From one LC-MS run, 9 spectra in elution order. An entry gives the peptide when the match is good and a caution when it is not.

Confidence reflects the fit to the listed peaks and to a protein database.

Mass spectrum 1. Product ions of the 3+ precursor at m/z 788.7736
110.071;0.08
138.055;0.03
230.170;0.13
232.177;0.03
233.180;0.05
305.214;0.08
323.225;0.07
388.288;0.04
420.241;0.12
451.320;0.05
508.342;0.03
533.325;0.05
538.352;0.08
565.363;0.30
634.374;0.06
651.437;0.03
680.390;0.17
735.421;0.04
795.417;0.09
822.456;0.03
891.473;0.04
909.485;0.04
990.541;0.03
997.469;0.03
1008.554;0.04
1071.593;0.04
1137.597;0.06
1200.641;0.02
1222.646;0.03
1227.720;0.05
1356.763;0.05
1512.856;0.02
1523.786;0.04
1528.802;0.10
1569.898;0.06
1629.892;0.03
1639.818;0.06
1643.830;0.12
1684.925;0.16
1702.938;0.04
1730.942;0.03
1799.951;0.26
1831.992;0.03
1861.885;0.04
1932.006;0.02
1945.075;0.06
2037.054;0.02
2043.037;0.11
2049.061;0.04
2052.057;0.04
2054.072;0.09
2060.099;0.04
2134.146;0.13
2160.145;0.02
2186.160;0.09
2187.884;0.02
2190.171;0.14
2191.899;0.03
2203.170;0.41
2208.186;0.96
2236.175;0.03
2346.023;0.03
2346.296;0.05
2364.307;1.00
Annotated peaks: -
Putative IDs: unknown

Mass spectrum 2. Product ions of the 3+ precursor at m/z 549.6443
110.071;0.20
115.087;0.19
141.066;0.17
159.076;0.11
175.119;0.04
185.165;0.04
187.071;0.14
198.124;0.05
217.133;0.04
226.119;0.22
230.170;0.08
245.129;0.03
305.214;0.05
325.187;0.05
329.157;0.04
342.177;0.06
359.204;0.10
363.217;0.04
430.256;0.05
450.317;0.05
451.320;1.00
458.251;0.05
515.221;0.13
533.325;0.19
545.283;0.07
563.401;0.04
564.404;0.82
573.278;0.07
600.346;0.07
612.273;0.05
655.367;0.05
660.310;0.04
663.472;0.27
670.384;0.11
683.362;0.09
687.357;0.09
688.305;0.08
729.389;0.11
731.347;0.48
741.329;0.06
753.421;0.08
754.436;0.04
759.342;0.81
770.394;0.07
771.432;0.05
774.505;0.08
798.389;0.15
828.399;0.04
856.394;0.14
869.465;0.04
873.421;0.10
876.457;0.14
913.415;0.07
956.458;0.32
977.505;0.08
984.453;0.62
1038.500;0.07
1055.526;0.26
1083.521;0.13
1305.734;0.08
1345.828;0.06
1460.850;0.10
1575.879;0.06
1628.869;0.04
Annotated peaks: -
Putative IDs: no peptide assigned

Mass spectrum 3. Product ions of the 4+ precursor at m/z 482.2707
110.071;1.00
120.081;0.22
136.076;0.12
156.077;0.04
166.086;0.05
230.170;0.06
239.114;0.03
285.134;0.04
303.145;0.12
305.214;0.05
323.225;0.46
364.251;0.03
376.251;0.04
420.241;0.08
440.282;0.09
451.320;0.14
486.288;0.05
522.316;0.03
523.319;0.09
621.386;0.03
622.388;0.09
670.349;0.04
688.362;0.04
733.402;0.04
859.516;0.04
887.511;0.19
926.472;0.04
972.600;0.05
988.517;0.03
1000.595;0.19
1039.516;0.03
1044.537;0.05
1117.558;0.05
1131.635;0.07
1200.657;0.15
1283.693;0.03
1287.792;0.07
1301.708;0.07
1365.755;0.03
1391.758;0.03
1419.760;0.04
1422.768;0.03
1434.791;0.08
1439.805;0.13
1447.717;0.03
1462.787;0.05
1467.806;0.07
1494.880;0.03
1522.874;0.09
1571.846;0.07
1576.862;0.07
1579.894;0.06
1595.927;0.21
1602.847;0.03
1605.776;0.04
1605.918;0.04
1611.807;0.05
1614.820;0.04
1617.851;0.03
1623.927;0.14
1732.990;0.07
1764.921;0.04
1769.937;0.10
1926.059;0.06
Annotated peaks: -
Putative IDs: no confident match

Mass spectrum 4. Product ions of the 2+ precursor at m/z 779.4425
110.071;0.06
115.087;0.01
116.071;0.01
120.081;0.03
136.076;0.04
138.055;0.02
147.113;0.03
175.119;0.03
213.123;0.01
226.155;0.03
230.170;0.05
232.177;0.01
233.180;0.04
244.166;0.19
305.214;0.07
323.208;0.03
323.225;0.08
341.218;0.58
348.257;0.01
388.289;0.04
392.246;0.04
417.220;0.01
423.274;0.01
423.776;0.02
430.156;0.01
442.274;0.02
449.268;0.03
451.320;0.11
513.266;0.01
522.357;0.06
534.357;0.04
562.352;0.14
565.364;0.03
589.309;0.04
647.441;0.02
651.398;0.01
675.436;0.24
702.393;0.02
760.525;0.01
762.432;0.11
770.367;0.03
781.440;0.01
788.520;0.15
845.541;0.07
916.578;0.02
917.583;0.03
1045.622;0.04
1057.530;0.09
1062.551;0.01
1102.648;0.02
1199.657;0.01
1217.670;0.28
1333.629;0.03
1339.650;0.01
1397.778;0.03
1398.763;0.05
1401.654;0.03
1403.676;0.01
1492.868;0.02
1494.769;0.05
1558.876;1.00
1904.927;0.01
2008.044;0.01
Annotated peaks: -
Putative IDs: no peptide assigned

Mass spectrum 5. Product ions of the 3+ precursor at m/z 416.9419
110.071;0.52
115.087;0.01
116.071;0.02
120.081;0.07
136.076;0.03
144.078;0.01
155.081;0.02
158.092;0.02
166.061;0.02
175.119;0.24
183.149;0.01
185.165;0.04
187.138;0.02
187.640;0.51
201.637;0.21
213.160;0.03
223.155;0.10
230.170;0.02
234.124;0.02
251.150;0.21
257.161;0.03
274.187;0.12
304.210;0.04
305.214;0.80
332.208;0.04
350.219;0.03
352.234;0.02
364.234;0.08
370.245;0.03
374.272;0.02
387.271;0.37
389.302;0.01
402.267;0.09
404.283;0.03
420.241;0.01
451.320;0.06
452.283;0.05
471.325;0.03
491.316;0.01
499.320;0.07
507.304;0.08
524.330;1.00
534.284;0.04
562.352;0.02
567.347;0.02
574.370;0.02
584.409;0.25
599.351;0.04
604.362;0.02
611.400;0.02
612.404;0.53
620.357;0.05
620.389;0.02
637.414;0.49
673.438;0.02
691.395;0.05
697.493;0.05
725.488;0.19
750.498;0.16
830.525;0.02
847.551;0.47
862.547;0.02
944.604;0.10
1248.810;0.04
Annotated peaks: -
Putative IDs: unassigned

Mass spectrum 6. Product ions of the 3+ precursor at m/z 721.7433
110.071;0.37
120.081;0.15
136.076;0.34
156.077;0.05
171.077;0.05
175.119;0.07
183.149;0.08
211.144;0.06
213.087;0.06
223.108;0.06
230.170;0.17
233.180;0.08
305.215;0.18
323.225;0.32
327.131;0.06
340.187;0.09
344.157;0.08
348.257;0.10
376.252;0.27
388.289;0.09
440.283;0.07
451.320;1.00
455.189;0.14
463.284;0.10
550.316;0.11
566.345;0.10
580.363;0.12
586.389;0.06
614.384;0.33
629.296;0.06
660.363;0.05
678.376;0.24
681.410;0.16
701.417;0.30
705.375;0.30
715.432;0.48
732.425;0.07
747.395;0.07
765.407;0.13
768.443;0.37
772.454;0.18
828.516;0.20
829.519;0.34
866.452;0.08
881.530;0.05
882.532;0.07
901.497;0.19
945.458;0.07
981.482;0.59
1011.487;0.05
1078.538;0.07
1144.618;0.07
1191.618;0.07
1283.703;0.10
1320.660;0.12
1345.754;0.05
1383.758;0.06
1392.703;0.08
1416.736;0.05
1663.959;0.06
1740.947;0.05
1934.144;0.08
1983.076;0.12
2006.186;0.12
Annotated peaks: 451.320 y1 +K[+304.2071], 580.363 y2 +E, 681.410 y3 +T, 768.443 y4 +S, 881.530 y5 +L, 376.252 b1 +[+304.2071]-A, 586.389 b3 +PL, 715.432 b4 +E, 828.516 b5 +I, 348.257 a1, 327.131 PDN internal, 340.187 PLE internal, 455.189 PDNQ internal, 305.215 whole tag
Putative IDs:
#1 [+304.2071]-APLEIPDNQLSTEK[+304.2071] (confidence 99%)
Elemental formula: C83[13C]14H161N19[15N]4O31; Backbone bonds with an ion: 9 of 13; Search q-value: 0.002; Species: Rattus norvegicus
Likely also present: [+304.2071]-ASSQSTDPLEAM[+15.9949]AMGSVEASYK[+304.2071], 4+, precursor 721.86. Ions: 463.284 b2, 550.316 b3, 614.384 y2, 678.376 b4, 701.417 y3, 765.407 b5, 772.454 y4, 866.452 b6, 901.497 y5, 981.482 b7, 1078.538 b8, 1144.618 y8, 1191.618 b9, 1320.660 b10

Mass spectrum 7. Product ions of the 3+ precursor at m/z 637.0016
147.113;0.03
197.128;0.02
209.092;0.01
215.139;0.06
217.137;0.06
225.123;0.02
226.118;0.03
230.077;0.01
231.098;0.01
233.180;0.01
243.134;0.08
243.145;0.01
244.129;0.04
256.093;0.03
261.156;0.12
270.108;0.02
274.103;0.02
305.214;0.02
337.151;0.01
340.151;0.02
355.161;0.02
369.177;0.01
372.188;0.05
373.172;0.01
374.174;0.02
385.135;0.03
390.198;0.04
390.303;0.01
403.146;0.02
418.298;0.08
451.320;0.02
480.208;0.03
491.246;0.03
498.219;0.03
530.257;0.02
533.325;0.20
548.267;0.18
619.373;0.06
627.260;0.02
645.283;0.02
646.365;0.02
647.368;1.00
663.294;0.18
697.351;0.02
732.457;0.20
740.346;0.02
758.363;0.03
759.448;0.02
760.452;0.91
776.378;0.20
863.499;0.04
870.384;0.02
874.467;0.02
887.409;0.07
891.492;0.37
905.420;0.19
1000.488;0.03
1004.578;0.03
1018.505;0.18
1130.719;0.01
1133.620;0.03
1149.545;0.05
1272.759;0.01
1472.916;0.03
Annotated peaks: -
Putative IDs: none found

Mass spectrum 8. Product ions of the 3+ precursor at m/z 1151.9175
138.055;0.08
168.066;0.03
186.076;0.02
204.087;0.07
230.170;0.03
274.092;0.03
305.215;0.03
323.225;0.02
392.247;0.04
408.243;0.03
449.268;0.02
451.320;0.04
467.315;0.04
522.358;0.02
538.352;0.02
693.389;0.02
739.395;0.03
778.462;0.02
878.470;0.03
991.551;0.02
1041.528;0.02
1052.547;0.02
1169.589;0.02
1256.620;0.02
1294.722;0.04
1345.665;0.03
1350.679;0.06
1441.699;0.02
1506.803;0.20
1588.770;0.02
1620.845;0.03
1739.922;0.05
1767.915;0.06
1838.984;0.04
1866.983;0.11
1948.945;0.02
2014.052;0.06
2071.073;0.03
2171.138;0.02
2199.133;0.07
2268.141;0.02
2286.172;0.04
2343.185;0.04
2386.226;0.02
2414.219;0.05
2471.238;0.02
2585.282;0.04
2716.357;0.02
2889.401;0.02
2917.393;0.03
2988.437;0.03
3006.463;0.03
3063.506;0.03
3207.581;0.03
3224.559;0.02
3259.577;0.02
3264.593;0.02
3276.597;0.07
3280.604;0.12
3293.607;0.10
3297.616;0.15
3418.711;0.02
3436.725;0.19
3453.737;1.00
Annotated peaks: -
Putative IDs: not identified

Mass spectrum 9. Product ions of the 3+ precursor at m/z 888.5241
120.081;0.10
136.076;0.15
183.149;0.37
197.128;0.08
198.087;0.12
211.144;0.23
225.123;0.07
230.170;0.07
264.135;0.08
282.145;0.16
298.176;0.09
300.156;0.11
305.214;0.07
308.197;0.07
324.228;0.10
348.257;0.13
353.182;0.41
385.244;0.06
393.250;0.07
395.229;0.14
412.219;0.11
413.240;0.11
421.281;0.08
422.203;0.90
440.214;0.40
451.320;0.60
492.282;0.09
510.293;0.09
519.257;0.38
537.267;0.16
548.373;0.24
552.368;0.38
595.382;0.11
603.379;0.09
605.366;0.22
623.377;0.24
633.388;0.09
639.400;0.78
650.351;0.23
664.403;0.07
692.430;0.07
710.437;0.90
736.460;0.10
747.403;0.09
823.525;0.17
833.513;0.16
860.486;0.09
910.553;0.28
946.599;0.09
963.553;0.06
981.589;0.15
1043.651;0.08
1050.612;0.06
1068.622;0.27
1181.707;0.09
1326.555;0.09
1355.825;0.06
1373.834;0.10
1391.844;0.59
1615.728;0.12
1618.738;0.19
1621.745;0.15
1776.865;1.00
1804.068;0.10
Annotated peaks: -
Putative IDs: no confident match

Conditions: The specimen is from Rattus norvegicus. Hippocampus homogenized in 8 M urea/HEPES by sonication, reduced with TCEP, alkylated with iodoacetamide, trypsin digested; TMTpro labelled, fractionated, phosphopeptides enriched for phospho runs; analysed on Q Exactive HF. Proteolysis: trypsin. For these measurements the instrument was Q Exactive HF.